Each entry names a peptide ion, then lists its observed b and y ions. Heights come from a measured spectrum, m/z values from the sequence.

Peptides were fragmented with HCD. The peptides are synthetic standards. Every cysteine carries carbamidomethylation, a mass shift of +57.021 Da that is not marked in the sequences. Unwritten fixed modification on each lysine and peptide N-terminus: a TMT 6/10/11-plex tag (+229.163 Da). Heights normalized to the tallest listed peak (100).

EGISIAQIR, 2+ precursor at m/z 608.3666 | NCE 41
175.119	96.0 <y1>
288.203	13.0 <y2>
359.213	23.0 <b1>
416.234	32.0 <b2>
487.299	11.0 <y4>
529.318	38.0 <b3>
600.383	5.0 <y5>
616.350	100.0 <b4>
687.415	20.0 <y6>
729.434	45.0 <b5>
800.472	54.0 <b6>
857.520	42.0 <y8>
928.530	23.0 <b7>

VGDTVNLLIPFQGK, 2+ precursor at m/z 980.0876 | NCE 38
329.239	16.0 <b1>
376.276	11.0 <y1>
386.260	5.0 <b2>
433.297	26.0 <y2>
501.287	49.0 <b3>
561.356	14.0 <y3>
602.335	16.0 <b4>
701.403	12.0 <b5>
708.424	5.0 <y4>
787.461	5.0 <y12++>
805.477	100.0 <y5>
815.446	28.0 <b6>
918.561	13.0 <y6>
928.530	31.0 <b7>
1031.645	5.0 <y7>
1041.614	35.0 <b8>
1144.729	2.0 <y8>
1154.698	17.0 <b9>
1258.772	2.0 <y9>
1458.888	1.0 <y11>

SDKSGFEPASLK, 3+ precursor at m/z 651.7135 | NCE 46
317.202	19.0 <b1>
372.744	1.0 <y5++>
376.276	100.0 <y1>
395.247	7.0 <b3++>
432.229	66.0 <b2>
438.763	11.0 <b4++>
467.274	29.0 <b5++>
489.360	24.0 <y2>
540.808	19.0 <b6++>
576.392	39.0 <y3>
605.329	28.0 <b7++>
647.429	22.0 <y4>
653.856	14.0 <b8++>
689.374	6.0 <b9++>
732.890	2.0 <b10++>
744.482	44.0 <y5>
789.487	4.0 <b3>
873.524	3.0 <y6>
876.519	4.0 <b4>
933.541	6.0 <b5>
1020.593	2.0 <y7>
1077.614	3.0 <y8>
1080.609	5.0 <b6>
1164.646	2.0 <y9>
1209.652	4.0 <b7>

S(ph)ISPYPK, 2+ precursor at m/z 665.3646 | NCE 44
376.276	22.0 <y1>
397.169	9.0 <b1>
473.328	100.0 <y2>
636.392	5.0 <y3>
733.445	13.0 <y4>
820.477	4.0 <y5>

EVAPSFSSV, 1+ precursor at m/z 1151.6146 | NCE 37
205.118	4.0 <y2>
292.150	2.0 <y3>
359.213	100.0 <b1>
458.281	90.0 <b2>
529.318	64.0 <b3>
623.304	4.0 <y6>
626.371	5.0 <b4>
694.341	1.0 <y7>
713.403	11.0 <b5>
860.472	4.0 <b6>
947.504	2.0 <b7>

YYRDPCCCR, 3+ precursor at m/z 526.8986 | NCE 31
175.119	12.0 <y1>
335.150	3.0 <y2>
356.703	8.0 <b3++>
376.635	16.0 <y5++>
393.234	5.0 <b1>
414.216	100.0 <b4++>
434.149	2.0 <y6++>
495.180	9.0 <y3>
542.758	5.0 <b6++>
556.297	5.0 <b2>
593.731	3.0 <y8++>
622.773	6.0 <b7++>
655.211	8.0 <y4>
702.788	7.0 <b8++>
752.264	71.0 <y5>
867.291	3.0 <y6>